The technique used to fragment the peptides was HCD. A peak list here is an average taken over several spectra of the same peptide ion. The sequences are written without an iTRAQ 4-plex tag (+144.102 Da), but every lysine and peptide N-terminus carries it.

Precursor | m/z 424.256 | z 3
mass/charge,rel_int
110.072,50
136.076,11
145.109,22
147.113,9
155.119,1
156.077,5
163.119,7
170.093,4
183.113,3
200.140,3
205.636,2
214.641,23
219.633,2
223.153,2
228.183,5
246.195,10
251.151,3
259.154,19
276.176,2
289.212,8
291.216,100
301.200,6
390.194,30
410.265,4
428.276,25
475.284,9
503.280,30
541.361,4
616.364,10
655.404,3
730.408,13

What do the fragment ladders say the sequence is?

Precursor m/z 424.256 at 3+ works out to 1269.746 Da neutral mass.

The y-ion series, read from the C-terminus, with a start of 19.018 (water plus a proton):
y1 291.216: +272.198 = K(+144.10)
y2 428.276: +137.060 = H
y3 541.361: +113.085 = L/I
y4 655.404: +114.043 = N
MH+ exceeds the last y ion by 615.35, corresponding to unidentified residues

Take a proton (1.007) as the start and read the b series from the N-terminus:
b1 259.154: +258.147 = N with the terminal +144.10
b2 390.194: +131.040 = M
b3 503.280: +113.086 = L/I
b4 616.364: +113.084 = L/I
b5 730.408: +114.044 = N
Final b -> MH+ less water: 522.33 = unidentified residues

For the matched peptide, NMLLNLHK, the calculated mass is 1269.747 Da. Telling L from I takes more than these masses.

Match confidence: 99%
Identified fragments: 291.216 = y1, 110.072 = H immonium, 503.280 = b3, 390.194 = b2, 428.276 = y2, 214.641 = y2++, 145.109 = intact tag, 259.154 = b1, 730.408 = b5, 616.364 = b4, 475.284 = a3, 410.265 = y2-H2O, 541.361 = y3, 655.404 = y4, 251.151 = int LH, 223.153 = int LH-CO